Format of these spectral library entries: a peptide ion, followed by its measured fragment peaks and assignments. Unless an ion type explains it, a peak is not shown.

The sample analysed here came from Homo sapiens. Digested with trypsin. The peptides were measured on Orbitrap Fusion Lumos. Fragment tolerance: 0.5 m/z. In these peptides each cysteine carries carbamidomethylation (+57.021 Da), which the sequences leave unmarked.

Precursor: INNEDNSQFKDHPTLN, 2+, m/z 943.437
211.12 / 108 [b2-NH3]
228.14 / 509 [b2]
246.23 / 255 [y2]
342.22 / 323 [b3]
427.31 / 269 [y4-NH3]
444.30 / 1000 [y4]
445.28 / 253 [y4 13C]
471.31 / 157 [b4]
581.46 / 281 [y5]
696.44 / 143 [y6]
821.23 / 306 [b14(2+) or y14-H2O(2+)]
824.60 / 277 [y7]
887.21 / 231 [y15(2+)]
971.59 / 270 [y8]
972.59 / 185 [y8 13C]
1082.65 / 101 [y9-NH3]
1083.64 / 88 [y9-NH3 13C]
1099.62 / 122 [y9]
1100.62 / 92 [y9 13C]
1169.70 / 76 [y10-NH3]
1186.68 / 189 [y10]
1187.63 / 161 [y10 13C]
1283.75 / 194 [y11-NH3]
1284.74 / 100 [y11-NH3 13C]
1300.87 / 261 [y11]
1301.92 / 100 [y11 13C]
1305.73 / 153 [b11]
1306.77 / 110 [b11 13C]
1398.81 / 138 [y12-NH3]
1399.82 / 140 [y12-NH3 13C]
1415.82 / 360 [y12]
1416.83 / 238 [y12 13C]
1442.78 / 364 [b12]
1443.81 / 229 [b12 13C]
1527.86 / 71 [y13-NH3]
1658.88 / 98 [y14]
1659.96 / 65 [y14 13C]
Confidence: firm